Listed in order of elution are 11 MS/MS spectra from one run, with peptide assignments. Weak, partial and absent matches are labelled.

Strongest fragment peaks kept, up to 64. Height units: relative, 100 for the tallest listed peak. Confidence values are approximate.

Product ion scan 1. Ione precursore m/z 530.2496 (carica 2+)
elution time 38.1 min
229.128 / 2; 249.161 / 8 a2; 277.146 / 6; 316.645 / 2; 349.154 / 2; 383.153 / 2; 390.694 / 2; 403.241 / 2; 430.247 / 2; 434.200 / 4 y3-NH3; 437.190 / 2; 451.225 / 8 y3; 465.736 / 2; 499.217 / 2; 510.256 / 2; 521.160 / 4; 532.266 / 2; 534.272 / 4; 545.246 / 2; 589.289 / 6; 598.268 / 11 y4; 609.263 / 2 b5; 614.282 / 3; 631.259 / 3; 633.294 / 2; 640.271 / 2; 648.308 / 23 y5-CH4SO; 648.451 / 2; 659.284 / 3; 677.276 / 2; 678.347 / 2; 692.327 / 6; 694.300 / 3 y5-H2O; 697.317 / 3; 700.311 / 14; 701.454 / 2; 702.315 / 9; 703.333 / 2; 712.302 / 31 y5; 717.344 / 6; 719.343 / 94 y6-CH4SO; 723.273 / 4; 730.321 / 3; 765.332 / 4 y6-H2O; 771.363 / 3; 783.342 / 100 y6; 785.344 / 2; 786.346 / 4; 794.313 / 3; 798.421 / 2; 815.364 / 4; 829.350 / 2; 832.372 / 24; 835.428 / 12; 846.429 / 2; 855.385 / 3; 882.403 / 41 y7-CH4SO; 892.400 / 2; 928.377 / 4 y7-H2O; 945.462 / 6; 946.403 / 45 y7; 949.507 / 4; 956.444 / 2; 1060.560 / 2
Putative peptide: LYANM(ox)FER (confidence 0.99)
Mods: oxidation on M5; Bonds covered: 5 of 7; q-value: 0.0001; Protein match: Peptidyl-prolyl cis-trans isomerase FKBP4 (FKBP4, Q02790)

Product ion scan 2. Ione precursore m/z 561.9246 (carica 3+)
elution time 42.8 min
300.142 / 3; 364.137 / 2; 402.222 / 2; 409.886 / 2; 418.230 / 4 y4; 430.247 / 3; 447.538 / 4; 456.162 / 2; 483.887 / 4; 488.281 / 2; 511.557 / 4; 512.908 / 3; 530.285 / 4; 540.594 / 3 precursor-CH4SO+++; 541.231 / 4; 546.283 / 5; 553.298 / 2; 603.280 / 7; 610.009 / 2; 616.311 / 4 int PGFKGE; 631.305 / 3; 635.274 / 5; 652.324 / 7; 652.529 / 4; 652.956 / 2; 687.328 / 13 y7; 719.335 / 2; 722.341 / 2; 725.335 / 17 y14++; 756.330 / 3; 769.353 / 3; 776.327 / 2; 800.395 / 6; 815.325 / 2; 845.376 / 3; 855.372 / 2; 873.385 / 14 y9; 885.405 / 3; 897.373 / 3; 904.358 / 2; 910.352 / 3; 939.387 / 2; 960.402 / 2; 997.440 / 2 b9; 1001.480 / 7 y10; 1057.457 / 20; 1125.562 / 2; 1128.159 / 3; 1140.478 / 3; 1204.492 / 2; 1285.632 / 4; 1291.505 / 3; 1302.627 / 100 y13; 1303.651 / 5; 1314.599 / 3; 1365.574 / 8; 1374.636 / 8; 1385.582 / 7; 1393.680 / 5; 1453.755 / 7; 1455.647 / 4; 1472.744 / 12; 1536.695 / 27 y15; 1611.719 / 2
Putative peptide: FSM(ox)PGFKGEGPDGDVK (confidence 0.90)
Mods: oxidation on M3; Bonds covered: 7 of 15; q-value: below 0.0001; Protein match: Neuroblast differentiation-associated protein AHNAK (AHNAK, Q09666)

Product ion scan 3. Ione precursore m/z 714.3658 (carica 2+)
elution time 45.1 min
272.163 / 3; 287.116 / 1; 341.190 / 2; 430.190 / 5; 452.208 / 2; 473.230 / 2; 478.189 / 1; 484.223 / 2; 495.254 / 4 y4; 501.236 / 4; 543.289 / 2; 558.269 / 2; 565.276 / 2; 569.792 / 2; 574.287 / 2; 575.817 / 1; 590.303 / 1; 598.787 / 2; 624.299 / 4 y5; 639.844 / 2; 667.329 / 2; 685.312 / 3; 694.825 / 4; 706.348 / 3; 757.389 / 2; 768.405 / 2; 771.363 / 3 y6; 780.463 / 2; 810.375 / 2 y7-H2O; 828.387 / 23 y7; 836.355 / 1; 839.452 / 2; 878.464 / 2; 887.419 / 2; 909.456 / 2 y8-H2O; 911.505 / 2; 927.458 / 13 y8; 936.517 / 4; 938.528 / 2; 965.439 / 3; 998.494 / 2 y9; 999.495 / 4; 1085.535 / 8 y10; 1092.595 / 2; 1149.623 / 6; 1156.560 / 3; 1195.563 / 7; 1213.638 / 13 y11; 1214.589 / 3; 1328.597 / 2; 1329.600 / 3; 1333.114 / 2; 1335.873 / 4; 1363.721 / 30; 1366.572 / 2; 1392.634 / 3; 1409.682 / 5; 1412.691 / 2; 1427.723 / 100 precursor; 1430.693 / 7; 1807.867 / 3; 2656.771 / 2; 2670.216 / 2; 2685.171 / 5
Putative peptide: VDKSAVGFEYQGK (confidence 0.99)
Mods: none; Bonds covered: 8 of 12; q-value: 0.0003; Protein match: Src substrate cortactin (CTTN, Q14247)

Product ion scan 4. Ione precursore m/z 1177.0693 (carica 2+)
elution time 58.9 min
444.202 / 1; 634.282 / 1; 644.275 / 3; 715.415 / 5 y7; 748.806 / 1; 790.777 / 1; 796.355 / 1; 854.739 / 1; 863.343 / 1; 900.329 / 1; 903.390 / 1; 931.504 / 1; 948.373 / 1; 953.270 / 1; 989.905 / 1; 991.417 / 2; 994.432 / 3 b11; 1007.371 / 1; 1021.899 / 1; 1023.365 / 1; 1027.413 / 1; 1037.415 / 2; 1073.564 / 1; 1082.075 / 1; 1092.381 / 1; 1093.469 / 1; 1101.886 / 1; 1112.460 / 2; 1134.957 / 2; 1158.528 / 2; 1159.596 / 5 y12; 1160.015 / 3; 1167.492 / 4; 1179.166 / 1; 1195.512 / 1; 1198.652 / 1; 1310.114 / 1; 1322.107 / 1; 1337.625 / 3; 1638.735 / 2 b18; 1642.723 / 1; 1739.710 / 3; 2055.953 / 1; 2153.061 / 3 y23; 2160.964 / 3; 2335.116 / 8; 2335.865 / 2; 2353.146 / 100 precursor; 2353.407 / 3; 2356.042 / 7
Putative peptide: AESSSSISSSASLSAANTPTVGVSR (confidence 0.60)

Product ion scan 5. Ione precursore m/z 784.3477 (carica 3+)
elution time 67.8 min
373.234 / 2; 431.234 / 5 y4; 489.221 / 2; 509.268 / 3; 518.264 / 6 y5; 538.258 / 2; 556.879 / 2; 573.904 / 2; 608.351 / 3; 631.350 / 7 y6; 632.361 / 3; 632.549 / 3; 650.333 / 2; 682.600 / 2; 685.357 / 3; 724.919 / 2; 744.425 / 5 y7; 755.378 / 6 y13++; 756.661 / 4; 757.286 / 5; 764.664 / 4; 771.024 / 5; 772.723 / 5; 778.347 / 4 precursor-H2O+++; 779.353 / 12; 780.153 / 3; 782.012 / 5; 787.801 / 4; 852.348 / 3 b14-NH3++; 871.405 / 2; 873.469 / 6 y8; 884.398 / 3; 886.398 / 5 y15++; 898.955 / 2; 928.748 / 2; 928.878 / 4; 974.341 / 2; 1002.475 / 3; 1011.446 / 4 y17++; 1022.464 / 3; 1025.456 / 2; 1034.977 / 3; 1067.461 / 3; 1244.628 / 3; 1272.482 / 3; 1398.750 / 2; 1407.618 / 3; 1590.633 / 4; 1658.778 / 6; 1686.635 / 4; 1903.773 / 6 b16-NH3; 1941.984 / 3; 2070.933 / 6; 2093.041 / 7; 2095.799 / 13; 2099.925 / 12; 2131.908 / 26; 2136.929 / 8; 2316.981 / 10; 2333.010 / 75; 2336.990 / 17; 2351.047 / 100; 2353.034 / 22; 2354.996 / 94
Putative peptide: QSNSYDM(ox)FM(ox)RGEEILSGAQR (confidence 0.90)
Mods: oxidation on M7 and oxidation on M9; Bonds covered: 8 of 19; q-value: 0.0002; Protein match: Aspartate--tRNA ligase, cytoplasmic (DARS1, P14868)

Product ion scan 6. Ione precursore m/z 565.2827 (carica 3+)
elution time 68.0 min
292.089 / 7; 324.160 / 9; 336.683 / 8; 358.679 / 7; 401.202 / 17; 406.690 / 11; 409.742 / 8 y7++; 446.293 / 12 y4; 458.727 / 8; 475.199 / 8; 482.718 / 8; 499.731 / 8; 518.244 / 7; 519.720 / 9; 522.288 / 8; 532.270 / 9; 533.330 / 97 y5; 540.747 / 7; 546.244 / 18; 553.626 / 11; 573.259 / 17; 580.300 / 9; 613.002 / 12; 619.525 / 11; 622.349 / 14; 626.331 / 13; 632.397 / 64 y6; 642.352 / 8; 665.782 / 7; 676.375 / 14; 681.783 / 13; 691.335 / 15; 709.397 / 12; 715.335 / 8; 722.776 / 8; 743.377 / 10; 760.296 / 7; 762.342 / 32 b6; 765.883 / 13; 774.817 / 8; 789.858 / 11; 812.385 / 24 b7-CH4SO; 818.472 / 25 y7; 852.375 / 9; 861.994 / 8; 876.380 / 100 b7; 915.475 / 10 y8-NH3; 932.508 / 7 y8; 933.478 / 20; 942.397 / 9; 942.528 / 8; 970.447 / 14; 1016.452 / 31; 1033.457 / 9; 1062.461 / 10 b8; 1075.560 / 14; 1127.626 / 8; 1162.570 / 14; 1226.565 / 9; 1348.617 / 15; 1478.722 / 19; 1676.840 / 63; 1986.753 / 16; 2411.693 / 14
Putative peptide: LREM(ox)ESNWVSLVSK (confidence 0.90)
Mods: oxidation on M4; Bonds covered: 5 of 13; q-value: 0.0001; Protein match: Pre-mRNA-splicing factor SPF27 (BCAS2, O75934)

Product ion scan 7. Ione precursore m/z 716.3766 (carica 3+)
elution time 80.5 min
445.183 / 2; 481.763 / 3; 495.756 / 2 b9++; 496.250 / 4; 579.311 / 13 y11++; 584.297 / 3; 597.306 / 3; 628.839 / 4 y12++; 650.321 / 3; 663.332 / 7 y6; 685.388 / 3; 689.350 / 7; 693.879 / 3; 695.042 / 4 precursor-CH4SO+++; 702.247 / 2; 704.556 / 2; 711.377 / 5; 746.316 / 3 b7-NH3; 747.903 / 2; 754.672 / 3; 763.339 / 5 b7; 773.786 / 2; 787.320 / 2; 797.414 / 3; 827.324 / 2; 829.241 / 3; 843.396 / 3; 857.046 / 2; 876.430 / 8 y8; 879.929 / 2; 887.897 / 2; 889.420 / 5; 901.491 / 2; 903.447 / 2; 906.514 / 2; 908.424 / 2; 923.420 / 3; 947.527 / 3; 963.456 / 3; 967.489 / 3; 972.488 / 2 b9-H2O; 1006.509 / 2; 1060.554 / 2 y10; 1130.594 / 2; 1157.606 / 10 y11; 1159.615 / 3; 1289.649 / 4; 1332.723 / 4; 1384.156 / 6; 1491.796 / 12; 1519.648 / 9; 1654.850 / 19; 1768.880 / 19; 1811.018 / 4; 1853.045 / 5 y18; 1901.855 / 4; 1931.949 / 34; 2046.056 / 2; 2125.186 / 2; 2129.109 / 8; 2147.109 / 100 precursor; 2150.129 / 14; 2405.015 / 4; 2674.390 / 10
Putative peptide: M(ox)M(ox)ANGILKVPAINVNDSVTK (confidence 0.90)
Mods: oxidation on M1 and oxidation on M2; Bonds covered: 7 of 19; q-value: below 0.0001; Protein match: Adenosylhomocysteinase (AHCY, P23526)

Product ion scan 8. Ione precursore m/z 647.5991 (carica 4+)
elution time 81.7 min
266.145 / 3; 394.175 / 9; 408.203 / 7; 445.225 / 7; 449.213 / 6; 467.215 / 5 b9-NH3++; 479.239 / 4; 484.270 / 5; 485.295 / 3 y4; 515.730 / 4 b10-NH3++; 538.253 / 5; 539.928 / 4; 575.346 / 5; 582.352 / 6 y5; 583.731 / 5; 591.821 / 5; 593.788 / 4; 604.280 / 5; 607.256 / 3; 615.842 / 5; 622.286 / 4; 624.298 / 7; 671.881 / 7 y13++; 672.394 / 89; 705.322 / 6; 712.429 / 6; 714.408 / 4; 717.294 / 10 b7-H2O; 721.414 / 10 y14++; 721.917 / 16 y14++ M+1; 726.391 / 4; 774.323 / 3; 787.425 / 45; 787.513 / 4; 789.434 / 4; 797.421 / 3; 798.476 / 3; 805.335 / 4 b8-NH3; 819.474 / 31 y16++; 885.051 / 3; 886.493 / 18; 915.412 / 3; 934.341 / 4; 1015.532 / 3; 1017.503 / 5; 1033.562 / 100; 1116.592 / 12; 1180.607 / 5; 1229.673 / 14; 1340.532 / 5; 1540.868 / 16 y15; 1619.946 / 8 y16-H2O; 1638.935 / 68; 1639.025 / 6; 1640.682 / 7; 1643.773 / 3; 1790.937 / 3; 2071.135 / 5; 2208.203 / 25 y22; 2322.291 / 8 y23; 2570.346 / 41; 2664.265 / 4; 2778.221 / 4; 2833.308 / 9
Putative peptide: QHNSGPNSKPVVSFIAGLTAPPGRR (confidence 0.90)
Mods: none; Bonds covered: 8 of 24; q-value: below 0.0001; Protein match: Succinate--CoA ligase [ADP/GDP-forming] subunit alpha, mitochondrial (SUCLG1, P53597)
Probable co-eluting peptide: IM(ox)FVDPSLTVR, 2+, precursor 647.34. Ions: y5 575.35, b5 622.29, y7 787.43, y8 886.49, y9 1033.56

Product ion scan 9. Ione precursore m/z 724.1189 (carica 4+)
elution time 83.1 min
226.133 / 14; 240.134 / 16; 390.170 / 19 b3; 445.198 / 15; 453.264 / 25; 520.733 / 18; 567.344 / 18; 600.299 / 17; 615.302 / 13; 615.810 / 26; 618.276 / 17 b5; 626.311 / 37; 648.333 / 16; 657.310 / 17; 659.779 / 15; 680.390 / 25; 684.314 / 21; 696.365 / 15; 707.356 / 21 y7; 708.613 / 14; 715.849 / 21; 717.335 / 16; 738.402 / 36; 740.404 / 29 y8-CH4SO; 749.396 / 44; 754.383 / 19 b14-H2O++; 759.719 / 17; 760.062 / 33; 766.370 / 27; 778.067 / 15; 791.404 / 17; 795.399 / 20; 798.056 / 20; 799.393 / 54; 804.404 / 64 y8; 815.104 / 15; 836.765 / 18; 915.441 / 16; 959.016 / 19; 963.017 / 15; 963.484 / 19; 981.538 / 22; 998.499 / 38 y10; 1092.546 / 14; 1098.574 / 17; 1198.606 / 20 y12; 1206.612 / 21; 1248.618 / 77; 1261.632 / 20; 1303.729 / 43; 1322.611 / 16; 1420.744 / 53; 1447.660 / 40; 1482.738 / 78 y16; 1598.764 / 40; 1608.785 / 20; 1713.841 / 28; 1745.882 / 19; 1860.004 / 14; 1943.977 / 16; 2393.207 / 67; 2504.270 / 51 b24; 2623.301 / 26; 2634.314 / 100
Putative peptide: M(ox)LEIDPQKVNINGGAVSLGHPIGM(ox)SGAR (confidence 0.90)
Mods: oxidation on M1 and oxidation on M24; Bonds covered: 8 of 27; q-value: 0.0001; Protein match: Acetyl-CoA acetyltransferase, mitochondrial (ACAT1, P24752)

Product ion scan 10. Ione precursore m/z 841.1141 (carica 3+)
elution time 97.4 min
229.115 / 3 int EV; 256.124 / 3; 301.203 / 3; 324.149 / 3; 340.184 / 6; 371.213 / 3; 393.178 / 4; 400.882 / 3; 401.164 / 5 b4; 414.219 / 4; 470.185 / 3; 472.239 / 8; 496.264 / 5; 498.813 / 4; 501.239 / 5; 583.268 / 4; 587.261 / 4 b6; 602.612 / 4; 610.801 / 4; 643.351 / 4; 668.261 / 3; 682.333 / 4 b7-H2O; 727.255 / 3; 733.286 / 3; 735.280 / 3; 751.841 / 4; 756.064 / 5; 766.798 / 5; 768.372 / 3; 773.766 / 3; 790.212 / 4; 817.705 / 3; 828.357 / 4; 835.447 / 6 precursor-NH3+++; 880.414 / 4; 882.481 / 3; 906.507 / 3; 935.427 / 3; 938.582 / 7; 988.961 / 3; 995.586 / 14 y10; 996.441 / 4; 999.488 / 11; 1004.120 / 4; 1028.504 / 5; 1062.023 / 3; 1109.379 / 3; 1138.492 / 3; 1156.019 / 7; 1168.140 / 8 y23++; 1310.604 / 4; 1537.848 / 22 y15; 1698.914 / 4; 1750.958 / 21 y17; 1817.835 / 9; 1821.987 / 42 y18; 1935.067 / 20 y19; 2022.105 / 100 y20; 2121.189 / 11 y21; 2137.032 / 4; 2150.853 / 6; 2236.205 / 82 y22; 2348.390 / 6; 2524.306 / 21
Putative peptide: GEVDVSLANVEGDLKGPALDIKGPK (confidence 0.90)
Mods: none; Bonds covered: 9 of 24; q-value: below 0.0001; Protein match: Neuroblast differentiation-associated protein AHNAK (AHNAK, Q09666)

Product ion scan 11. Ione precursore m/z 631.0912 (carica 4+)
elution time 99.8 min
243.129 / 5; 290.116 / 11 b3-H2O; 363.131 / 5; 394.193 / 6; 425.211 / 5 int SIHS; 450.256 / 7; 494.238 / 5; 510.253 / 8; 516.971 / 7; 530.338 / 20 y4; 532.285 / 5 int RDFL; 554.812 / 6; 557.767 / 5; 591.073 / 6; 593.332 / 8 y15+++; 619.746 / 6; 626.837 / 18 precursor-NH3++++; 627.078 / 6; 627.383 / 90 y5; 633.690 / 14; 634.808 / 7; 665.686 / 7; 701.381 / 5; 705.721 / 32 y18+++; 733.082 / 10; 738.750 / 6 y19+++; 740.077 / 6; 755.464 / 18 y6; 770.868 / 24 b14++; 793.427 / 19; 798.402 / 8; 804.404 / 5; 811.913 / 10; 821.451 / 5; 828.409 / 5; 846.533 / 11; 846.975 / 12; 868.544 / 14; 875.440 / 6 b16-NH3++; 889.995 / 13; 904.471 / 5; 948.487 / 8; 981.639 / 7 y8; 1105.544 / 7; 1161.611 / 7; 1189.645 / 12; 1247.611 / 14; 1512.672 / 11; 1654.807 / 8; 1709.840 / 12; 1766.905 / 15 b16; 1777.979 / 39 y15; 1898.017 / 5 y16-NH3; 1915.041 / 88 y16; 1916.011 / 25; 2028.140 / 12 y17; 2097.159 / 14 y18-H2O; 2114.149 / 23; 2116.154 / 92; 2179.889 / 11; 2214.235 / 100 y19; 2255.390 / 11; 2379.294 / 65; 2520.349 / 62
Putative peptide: GSYVSIHSSGFRDFLLKPELLR (confidence 0.90)
Mods: none; Bonds covered: 9 of 21; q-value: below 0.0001

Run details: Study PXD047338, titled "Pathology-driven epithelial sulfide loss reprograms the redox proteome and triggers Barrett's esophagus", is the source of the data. The sample was obtained from Homo sapiens. Recorded for this sample: material: esophageal biopsy. The peptides come from proteins digested with trypsin. Instrument of acquisition: timsTOF Pro 2.